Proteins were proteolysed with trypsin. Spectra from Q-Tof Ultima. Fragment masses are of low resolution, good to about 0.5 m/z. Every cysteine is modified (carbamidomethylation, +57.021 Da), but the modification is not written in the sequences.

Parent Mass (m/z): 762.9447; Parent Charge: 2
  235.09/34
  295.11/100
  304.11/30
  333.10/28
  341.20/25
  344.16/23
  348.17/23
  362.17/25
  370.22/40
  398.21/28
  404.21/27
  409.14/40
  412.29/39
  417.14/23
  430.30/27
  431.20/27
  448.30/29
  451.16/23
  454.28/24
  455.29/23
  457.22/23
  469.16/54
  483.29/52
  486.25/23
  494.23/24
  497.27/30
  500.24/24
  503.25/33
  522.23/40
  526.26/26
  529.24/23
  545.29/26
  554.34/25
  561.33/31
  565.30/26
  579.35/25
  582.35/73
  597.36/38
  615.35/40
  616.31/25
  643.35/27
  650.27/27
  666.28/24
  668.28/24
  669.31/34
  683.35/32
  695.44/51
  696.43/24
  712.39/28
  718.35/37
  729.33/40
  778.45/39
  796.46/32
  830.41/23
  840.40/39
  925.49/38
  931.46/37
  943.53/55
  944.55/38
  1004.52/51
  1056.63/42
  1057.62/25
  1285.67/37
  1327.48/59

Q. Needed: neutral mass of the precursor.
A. Subtract 1.00728 from the m/z and multiply the result by 2: 1523.875 Da.

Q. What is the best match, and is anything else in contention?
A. LKQIVLTFLSSFE (99%)

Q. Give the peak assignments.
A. y2 295.11 | y4 469.16 | y6 729.33 | y7 830.41 | b3 370.22 | b4 483.29 | b5 582.35 | b6 695.44 | b6²⁺ 348.17 | b7 796.46 | b9 1056.63 | y4-H2O 451.16 | b5-NH3 565.30 | b7-H2O 778.45 | a5 554.34 | y8 or b8 943.53 | b6 13C 696.43 | b9 13C 1057.62

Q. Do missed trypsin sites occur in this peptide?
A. 1 skipped, after K2.